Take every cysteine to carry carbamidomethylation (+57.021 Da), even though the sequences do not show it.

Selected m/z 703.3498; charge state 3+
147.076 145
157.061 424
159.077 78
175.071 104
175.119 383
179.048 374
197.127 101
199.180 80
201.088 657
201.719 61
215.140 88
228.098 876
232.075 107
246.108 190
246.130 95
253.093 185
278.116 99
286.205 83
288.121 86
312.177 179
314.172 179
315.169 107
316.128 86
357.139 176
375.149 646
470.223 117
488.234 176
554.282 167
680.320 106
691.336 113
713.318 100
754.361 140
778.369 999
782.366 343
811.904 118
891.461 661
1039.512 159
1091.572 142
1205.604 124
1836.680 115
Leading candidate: SSAEILACANSLISHNQHR (confidence 99%)
Modifications: only the fixed ones
Chemical formula: C86H142N30O30S
Precursor mass error: +2.2 ppm
Cleavages seen: 13 of 18
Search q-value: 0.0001
Observed mass: 2107.028 Da
Residues the ladder does not order: A7-A9, S11-L12, N16-Q17
Identified fragments: y6 at 778.369, b3-H2O at 228.098, y7 at 891.461, int AE at 201.088, b4 at 375.149, b2-H2O at 157.061, y1 at 175.119, b3 at 246.108, y2 at 312.177, int AEI at 314.172, b4-H2O at 357.139, b5 at 488.234, y4 at 554.282, a2 at 147.076, y9 at 1091.572, y13(2+) at 754.361, y10 at 1205.604, b5-H2O at 470.223, y5 at 691.336, int AC at 232.075, b2 at 175.071, int SAE at 288.121, int SA at 159.077

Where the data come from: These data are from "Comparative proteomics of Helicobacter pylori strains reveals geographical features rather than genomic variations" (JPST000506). Bacterial cell lysates digested with trypsin, with phosphopeptide analysis; LC-MS/MS on Q Exactive and TripleTOF 5600 instruments. Experimental condition: organism: Helicobacter pylori. For digestion, trypsin was used.